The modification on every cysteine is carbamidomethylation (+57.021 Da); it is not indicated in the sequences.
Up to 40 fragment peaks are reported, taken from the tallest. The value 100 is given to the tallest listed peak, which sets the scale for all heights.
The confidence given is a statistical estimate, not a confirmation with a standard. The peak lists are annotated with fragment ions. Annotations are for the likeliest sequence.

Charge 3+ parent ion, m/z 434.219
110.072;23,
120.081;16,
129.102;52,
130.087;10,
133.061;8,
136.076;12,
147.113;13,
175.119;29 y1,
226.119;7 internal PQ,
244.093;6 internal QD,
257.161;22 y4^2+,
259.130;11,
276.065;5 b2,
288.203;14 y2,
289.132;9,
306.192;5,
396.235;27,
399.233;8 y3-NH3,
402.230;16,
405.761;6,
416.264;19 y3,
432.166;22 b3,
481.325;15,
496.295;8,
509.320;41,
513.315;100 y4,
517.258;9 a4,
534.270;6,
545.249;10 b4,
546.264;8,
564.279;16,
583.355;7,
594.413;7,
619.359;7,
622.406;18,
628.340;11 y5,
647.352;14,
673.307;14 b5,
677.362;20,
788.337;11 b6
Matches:
#1 DCRIQDPQLR 99%
Molecular formula: C52H89N19O18S
Monoisotopic mass: 1299.6354 Da
Explained intensity: 43%
Observed mass: 1299.635 Da
Order not shown by the fragments: D1-C2

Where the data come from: The sample: run type: standard. Frag. method: HCD. Sample: chemically synthesised peptides.